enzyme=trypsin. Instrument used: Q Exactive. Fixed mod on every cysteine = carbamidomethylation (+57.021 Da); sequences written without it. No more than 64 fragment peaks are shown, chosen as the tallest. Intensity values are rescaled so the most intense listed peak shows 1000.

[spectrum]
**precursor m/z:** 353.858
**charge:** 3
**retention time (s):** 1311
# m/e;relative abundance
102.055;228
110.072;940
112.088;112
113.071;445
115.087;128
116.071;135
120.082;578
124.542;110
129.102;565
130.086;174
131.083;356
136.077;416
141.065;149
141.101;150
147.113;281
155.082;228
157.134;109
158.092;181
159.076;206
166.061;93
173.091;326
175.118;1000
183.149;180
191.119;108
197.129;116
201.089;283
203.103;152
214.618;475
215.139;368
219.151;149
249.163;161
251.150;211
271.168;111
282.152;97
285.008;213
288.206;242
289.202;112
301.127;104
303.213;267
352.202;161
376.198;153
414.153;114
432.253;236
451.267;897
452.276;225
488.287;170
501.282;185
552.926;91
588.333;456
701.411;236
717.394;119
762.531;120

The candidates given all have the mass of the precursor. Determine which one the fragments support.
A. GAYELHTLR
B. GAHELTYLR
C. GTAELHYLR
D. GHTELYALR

Candidate C.

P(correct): 0.99
Peak annotations: y1 (175.12), y2 (288.21), y3 (451.27), y4 (588.33), y5 (701.41), b2 (159.08), y1-NH3 (158.09), b2-H2O (141.07), a2 (131.08), immonium E (102.06), immonium H (110.07), immonium R-NH3 (112.09), immonium Y (136.08)